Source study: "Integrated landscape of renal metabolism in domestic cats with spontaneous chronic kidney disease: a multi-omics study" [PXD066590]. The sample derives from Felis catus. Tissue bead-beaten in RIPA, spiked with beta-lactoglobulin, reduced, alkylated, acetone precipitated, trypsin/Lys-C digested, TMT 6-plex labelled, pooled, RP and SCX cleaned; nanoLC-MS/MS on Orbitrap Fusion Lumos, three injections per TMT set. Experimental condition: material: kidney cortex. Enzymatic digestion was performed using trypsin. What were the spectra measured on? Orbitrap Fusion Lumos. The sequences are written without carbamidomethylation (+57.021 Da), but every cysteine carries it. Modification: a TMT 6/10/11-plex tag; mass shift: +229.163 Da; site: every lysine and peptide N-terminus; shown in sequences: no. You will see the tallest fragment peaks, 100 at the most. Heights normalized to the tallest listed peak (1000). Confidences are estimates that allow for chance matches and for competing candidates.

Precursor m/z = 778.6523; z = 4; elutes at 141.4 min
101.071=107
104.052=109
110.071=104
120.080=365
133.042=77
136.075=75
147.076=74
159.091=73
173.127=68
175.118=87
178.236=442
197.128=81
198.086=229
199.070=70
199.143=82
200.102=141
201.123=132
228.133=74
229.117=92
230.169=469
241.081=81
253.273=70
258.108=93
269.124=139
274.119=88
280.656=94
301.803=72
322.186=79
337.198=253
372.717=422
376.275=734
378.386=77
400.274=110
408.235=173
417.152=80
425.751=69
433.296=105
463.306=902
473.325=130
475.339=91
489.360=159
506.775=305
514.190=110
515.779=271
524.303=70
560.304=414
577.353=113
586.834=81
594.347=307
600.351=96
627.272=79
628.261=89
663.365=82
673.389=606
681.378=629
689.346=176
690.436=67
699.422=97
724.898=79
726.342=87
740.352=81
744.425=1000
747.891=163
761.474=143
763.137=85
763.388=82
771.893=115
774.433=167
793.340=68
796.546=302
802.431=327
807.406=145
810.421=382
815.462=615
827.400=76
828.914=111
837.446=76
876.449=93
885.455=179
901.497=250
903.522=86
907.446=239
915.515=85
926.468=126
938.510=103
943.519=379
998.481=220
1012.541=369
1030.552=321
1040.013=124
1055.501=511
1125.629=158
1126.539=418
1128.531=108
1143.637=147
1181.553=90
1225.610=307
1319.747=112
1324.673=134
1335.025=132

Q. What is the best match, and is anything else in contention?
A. AVCLAAQSIGTGDSNIVVAGGMESMSK [confident, 99%]

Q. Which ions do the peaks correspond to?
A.
imm. Q	101.071
imm. M	104.052
imm. C(cam)	133.042
SI-CO internal	173.127
VV internal	199.143
AQ internal	200.102
SI internal	201.123
NI internal	228.133
whole tag	230.169
CL internal	274.119
y1	376.275
b2	400.274
y2	463.306
b3	560.304
y3	594.347
y4-H2O	663.365
b4	673.389
y4	681.378
b5	744.425
y5	810.421
b6	815.462
b7	943.519
y7	998.481
b8-H2O	1012.541
b8	1030.552
y8	1055.501
b9-H2O	1125.629
y9	1126.539
b9	1143.637
y10	1225.610
y11	1324.673

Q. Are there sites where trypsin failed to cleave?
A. No.

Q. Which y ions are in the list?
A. y1, y2, y3, y4, y5, y7, y8, y9, y10 and y11.

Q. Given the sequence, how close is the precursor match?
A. m/z (calc) = 778.6527; error = -0.5 ppm.